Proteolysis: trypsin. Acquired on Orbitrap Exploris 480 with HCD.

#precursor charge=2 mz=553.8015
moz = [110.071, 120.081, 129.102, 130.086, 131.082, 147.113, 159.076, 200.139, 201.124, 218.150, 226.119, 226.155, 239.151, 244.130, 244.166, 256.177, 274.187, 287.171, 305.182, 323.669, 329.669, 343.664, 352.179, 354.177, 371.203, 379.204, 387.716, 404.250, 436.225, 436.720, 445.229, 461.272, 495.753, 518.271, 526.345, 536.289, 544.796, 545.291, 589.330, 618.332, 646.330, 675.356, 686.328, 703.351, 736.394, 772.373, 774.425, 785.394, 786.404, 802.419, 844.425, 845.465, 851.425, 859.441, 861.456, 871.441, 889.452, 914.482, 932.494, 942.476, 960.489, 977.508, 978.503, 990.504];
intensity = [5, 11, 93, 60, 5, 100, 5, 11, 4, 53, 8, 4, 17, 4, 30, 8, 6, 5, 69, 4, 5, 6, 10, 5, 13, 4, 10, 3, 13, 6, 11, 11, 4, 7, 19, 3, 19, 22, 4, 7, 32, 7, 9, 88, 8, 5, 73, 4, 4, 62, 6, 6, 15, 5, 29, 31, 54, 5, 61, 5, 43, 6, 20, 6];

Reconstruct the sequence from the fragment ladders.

Given a precursor m/z of 553.8015 and a charge of 2+, the neutral mass equals 1105.588 Da.

y ladder from the C-terminus, baseline water + proton = 19.018:
y1 147.113: +128.095 = K
y2 218.150: +71.037 = A
y3 305.182: +87.032 = S
y4 404.250: +99.068 = V
y5 461.272: +57.022 = G
y6 589.330: +128.058 = Q
y7 736.394: +147.064 = F
y8 851.425: +115.031 = D
Step from the last y ion to MH+: 255.17 = possibly R + V (order not shown)

b-ion series, N-terminus onward, starting at 1.007 (a proton):
b2 256.177: +255.170 = possibly R + V (order not shown)
b3 371.203: +115.026 = D
b4 518.271: +147.068 = F
b5 646.330: +128.059 = Q
b6 703.351: +57.021 = G
b7 802.419: +99.068 = V
b8 889.452: +87.033 = S
b9 960.489: +71.037 = A
How far from the last b ion to MH+ minus water? 128.10 = K

Combined: (255.170 Da)DFQGVSAK. These steps give only the mass of each gap.

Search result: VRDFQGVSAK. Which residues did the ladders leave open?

255.170 Da is VR, whose residues add up to 255.170.
Calculated mass 1105.588 Da; observed 1105.588 Da.

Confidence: very high, 99%
Assigned peaks: 147.113 [y1] | 129.102 [y1-H2O] | 703.351 [b6] | 774.425 [a7] | 305.182 [y3] | 802.419 [b7] | 932.494 [a9] | 130.086 [y1-NH3] | 889.452 [b8] | 218.150 [y2] | 960.489 [b9] | 646.330 [b5] | 871.441 [b8-H2O] | 861.456 [a8] | 545.291 [p-NH3²⁺] | 544.796 [p-H2O²⁺] | 239.151 [b2-NH3] | 851.425 [y8] | 436.225 [b8-H2O²⁺] | 371.203 [b3] | 445.229 [b8²⁺] | 461.272 [y5] | 200.139 [y2-H2O] | 120.081 [Imm-F] | 352.179 [b6²⁺] | 686.328 [b6-NH3] | 256.177 [b2] | 736.394 [y7] | 226.119 [internal GVS-H2O] | 675.356 [a6] | 518.271 [b4] | 618.332 [a5] | 990.504 [y9-NH3] | 436.720 [b8-NH3²⁺] | 343.664 [b6-NH3²⁺] | 354.177 [b3-NH3] | 287.171 [y3-H2O] | 942.476 [b9-H2O] | 159.076 [internal SA] | 131.082 [internal SA-CO] | 589.330 [y6] | 495.753 [y9-NH3²⁺] | 201.124 [y2-NH3] | 244.130 [internal GVS] | 323.669 [b5²⁺] | 785.394 [b7-NH3] | 404.250 [y4]